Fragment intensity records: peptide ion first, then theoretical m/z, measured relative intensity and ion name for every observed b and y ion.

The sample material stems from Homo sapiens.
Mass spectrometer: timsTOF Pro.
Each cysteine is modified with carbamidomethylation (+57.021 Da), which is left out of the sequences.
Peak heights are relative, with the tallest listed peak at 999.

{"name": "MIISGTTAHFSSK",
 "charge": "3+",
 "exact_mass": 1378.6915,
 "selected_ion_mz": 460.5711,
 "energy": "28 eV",
 "peak_list": {"245.132": [897, "b2"],"321.177": [228, "y3"],"439.722": [417, "y8²⁺"],"468.245": [771, "y4"],"511.749": [920, "y10²⁺"],"605.304": [448, "y5"],"676.341": [559, "y6"],"777.389": [999, "y7"],"878.437": [354, "y8"],"935.458": [700, "y9"],"1022.490": [503, "y10"]}}

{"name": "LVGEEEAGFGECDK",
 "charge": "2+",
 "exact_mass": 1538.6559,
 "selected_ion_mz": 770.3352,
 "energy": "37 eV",
 "peak_list": {"213.160": [456, "b2"],"399.224": [361, "b4"],"608.234": [174, "y5"],"657.309": [329, "b6"],"728.346": [91, "b7"],"755.303": [309, "y6"],"812.324": [999, "y7"],"883.361": [278, "y8"],"989.457": [337, "b10"],"1012.404": [115, "y9"],"1141.447": [278, "y10"],"1327.511": [313, "y12"]}}

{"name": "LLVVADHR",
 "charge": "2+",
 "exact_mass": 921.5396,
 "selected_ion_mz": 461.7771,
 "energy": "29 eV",
 "peak_list": {"312.178": [999, "y2"],"498.242": [943, "y4"],"597.310": [592, "y5"],"696.379": [564, "y6"],"809.463": [786, "y7"]}}

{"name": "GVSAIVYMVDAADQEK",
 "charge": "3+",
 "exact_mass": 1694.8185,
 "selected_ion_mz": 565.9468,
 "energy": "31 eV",
 "peak_list": {"428.250": [421, "b5"],"527.319": [368, "b6"],"590.278": [804, "y5"],"661.315": [886, "y6"],"776.342": [999, "y7"],"875.411": [849, "y8"],"1006.451": [503, "y9"]}}

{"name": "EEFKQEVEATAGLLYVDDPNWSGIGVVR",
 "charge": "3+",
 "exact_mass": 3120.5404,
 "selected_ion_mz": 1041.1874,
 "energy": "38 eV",
 "peak_list": {"430.277": [690, "y4"],"543.361": [585, "y5"],"545.756": [73, "b9²⁺"],"600.383": [820, "y6"],"687.415": [479, "y7"],"716.851": [999, "b13²⁺"],"773.393": [699, "b14²⁺"],"845.433": [650, "y15²⁺"],"854.925": [463, "b15²⁺"],"890.425": [585, "b7"],"1019.468": [333, "b8"],"1084.590": [731, "y10"],"1191.553": [479, "b10"],"1199.617": [479, "y11"]}}